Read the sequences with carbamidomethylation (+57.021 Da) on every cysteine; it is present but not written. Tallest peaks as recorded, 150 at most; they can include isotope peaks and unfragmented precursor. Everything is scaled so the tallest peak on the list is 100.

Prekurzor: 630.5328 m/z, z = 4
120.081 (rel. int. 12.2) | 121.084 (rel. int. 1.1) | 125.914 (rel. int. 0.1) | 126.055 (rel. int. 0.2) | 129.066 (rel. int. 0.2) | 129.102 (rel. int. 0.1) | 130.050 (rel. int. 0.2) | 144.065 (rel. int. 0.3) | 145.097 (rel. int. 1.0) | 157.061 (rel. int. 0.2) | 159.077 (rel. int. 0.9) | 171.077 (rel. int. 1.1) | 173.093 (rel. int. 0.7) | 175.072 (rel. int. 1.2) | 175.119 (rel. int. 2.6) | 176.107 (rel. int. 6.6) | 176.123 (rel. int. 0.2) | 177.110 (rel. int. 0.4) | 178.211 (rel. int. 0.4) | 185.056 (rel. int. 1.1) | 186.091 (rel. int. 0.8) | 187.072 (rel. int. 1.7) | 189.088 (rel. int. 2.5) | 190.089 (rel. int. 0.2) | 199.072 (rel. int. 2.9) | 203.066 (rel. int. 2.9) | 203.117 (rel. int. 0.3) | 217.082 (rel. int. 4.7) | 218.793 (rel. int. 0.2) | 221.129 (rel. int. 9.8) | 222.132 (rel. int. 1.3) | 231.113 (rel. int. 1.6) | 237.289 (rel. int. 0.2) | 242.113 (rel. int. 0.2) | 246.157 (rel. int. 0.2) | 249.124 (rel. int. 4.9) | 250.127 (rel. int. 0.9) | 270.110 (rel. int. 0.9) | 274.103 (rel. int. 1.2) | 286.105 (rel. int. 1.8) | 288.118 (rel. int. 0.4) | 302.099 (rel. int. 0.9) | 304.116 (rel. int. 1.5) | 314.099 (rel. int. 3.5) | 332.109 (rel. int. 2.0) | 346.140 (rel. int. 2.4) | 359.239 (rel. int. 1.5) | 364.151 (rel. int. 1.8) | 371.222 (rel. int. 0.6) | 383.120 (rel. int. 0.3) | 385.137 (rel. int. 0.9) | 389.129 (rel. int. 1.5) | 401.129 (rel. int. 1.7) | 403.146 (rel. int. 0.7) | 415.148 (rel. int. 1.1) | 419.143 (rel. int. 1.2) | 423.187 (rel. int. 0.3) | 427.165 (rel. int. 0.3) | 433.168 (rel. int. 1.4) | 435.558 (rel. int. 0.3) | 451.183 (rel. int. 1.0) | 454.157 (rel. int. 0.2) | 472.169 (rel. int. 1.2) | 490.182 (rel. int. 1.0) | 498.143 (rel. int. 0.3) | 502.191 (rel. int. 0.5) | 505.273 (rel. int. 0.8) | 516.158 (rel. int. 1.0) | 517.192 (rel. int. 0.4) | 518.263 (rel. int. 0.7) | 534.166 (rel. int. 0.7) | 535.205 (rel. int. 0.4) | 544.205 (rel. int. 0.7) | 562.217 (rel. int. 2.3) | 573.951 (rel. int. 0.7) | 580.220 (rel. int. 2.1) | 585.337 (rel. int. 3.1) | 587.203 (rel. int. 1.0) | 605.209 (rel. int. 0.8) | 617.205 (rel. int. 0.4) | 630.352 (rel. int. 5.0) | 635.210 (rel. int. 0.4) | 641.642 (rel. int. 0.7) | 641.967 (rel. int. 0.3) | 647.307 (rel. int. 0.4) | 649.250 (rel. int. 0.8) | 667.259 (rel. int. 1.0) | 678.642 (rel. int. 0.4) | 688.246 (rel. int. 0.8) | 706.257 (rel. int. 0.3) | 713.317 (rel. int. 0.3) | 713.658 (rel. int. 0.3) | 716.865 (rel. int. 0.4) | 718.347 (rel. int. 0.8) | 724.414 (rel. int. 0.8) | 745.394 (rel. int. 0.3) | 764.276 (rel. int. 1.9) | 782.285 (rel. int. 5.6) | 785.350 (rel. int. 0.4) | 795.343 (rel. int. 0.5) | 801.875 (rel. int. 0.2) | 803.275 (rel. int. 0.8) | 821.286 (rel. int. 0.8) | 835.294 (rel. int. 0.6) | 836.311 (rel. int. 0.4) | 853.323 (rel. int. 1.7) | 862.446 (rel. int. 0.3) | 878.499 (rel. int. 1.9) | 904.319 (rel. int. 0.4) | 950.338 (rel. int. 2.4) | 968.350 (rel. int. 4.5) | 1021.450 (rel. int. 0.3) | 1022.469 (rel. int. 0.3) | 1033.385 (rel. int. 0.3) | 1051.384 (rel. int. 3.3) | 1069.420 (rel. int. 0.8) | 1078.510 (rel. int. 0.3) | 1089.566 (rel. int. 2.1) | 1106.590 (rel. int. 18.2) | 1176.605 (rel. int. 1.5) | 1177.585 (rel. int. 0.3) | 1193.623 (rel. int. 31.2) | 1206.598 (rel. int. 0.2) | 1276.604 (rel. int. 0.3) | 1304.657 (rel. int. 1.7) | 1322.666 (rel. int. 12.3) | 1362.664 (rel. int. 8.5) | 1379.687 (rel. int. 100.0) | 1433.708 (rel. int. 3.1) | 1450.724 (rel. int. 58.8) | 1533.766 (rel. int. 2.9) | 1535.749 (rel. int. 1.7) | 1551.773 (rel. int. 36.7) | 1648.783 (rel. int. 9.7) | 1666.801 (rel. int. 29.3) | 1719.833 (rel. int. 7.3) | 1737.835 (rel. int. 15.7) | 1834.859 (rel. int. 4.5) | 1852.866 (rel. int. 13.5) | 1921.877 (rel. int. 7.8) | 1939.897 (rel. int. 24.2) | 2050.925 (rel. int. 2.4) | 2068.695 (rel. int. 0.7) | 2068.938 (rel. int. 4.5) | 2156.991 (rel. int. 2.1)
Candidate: FTDSESDADTAGESPMHRPELAR [0.99]
Precursor error: -0.4 ppm
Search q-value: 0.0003
From protein: Reticulon-like protein (LOC113497813, A0A7E5VYE6)
Taxon: Trichoplusia ni
Marked peaks:
F immonium	120.081
F immonium 13C	121.084
int(AG)	129.066
int(TA-28)	145.097
int(DA-28)	159.077
int(TA)	173.093
int(DS-28)	175.072
y1	175.119
y1 13C	176.123
int(DS-18)	185.056
int(DA)	187.072
int(TD-28)	189.088
int(TD-28) 13C	190.089
int(TD-18)	199.072
int(DS)	203.066
int(TD)	217.082
a2	221.129
a2 13C	222.132
b2-18	231.113
y2	246.157
b2	249.124
b2 13C	250.127
int(ADT-18)	270.110
int(SDA)	274.103
int(TDS-18)	286.105
int(ADT)	288.118
int(DAD)	302.099
int(TDS)	304.116
int(DSE-18)	314.099
int(DSE)	332.109
b3-18	346.140
y3	359.239
b3	364.151
y6^2	371.222
int(SDAD)	389.129
int(ESDA)	403.146
int(DSES)	419.143
a4	423.187
b4-18	433.168
b4	451.183
y8^2	505.273
b5-18	562.217
b5	580.220
y5	585.337
y18^3	647.307
b6-18	649.250
b6	667.259
y13-18^2	716.865
y6-17	724.414
b7-18	764.276
b7	782.285
b8	853.323
y7	878.499
b9-18	950.338
b9	968.350
b10-18	1051.384
y9-17	1089.566
y9	1106.590
y10-17	1176.605
y10	1193.623
y11-18	1304.657
y11	1322.666
y12-17	1362.664
y12	1379.687
y13-17	1433.708
y13	1450.724
y14-18	1533.766
y14	1551.773
y15-18	1648.783
y15	1666.801
y16-18	1719.833
y16	1737.835
y17-18	1834.859
y17	1852.866
y18-18	1921.877
y18	1939.897
y19-18	2050.925
y19	2068.938

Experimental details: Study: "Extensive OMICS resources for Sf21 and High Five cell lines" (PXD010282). Species listed for the study: Spodoptera frugiperda and Trichoplusia ni. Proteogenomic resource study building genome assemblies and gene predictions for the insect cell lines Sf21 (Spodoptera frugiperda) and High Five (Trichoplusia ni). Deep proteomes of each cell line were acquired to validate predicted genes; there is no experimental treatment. Sample details: strain: High Five; material: cells; extract: tryptic peptides, high pH reversed-phase prefractionated; method: MaxQuant Andromeda peak list, HCD FTMS. Proteins were digested with trypsin. Processing: isotope clusters collapsed and converted to charge 1; other peaks left as measured.